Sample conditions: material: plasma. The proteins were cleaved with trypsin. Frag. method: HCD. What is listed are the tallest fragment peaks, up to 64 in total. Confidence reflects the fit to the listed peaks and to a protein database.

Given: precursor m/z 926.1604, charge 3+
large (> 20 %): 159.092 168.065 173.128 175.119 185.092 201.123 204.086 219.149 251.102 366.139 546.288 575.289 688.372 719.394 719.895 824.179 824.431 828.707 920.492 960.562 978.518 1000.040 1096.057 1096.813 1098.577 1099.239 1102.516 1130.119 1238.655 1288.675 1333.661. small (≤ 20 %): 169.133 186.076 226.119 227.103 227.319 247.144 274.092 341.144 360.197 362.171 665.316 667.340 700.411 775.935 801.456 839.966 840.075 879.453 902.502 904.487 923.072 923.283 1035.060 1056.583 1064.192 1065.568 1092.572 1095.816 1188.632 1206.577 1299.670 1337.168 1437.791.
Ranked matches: {"SITTDFIPSFRLVAYYTLIGASGQR": "almost certain, 99%"}
PTMs: none; Molecular formula: C128H198N32O37; Error: -0.1 ppm; Explained intensity: 32%; Bond coverage: 11 of 24; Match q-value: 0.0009; Neutral mass: 2775.459 Da; Specificity: one end was not made by the enzyme; Order taken from the database: S1-I2, T3-F6, P8-V13, A14-Y15, G20-S22, G23-Q24
Fragment ions: {"1000.040": "y18++", "173.128": "a2+", "575.289": "y6+", "201.123": "b2+", "688.372": "y7+", "175.119": "y1+", "920.492": "prec-NH3+++", "1288.675": "y23++", "902.502": "y9+", "665.316": "b6+", "1056.583": "y19++", "1065.568": "y10+", "1299.670": "y12+", "801.456": "y8+", "700.411": "internal PSFRLV", "360.197": "y3+"}